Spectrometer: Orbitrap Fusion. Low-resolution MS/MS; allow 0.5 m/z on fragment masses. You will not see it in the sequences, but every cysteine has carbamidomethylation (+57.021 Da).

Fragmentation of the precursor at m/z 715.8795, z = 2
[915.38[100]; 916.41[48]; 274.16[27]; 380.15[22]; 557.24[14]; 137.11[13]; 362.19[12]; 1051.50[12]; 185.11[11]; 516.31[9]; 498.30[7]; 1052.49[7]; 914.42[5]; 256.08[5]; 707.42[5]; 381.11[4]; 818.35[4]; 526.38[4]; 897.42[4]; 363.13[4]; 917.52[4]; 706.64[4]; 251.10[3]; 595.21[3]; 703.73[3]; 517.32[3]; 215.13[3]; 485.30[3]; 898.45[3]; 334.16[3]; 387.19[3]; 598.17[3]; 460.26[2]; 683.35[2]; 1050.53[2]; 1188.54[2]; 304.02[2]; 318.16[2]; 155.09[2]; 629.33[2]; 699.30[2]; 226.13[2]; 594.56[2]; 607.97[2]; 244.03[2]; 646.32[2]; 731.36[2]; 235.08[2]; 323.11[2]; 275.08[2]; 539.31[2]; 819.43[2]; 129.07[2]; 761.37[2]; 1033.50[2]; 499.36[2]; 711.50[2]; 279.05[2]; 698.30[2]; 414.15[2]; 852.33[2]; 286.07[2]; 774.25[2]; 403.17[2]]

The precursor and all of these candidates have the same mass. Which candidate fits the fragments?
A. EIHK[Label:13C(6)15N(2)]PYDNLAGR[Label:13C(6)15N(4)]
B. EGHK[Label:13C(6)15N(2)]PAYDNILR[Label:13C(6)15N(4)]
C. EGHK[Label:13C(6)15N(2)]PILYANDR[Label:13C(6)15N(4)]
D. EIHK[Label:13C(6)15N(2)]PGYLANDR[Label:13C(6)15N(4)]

Answer: D
Matches among the b and y ions: 10 for A, 3 for B, 7 for C and 13 for D.

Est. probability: 99%
Fragment annotation:
m/z 915.38: y8
m/z 916.41: y8+i
m/z 380.15: b3
m/z 557.24: b10-H2O(2+)
m/z 362.19: b3-H2O
m/z 1051.50: y9
m/z 185.11: y1
m/z 516.31: b4
m/z 498.30: b4-H2O
m/z 1052.49: y9+i
m/z 818.35: y7
m/z 526.38: y9(2+)
m/z 897.42: y8-H2O
m/z 595.21: b5-H2O
m/z 517.32: b4+i
m/z 215.13: a2
m/z 485.30: y4
m/z 598.17: y5
m/z 1188.54: y10
m/z 819.43: y7+i
m/z 1033.50: y9-H2O
m/z 414.15: y3